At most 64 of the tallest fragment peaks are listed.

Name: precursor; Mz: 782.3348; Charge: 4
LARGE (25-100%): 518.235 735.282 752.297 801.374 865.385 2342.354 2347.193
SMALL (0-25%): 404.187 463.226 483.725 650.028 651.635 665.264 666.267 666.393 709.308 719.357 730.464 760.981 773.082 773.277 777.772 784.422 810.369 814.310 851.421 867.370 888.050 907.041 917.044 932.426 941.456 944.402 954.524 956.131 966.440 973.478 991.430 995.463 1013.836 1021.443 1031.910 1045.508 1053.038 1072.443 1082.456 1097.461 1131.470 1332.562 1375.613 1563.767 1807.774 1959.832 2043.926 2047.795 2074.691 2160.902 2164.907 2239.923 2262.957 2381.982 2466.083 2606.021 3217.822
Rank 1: TLYEMELSQMQSHASDTSVVLSM(ox)DNNR with an aluminium ion in place of three protons (+23.958 Da); the site is not settled
Probability: 40%
Alternatives: anything else (60%)
Explained peaks:
518.235,y4
665.264,y5
735.282,y6-NH3
752.297,y6
773.277,b6-H2O
865.385,y7
917.044,y24+++
1045.508,y9-H2O
1131.470,b20++

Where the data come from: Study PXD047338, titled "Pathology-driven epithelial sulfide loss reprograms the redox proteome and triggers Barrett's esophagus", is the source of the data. Sample origin: Homo sapiens. Sample details: material: esophageal biopsy. Proteins were subjected to digestion with trypsin. Note that the instrument was timsTOF Pro 2.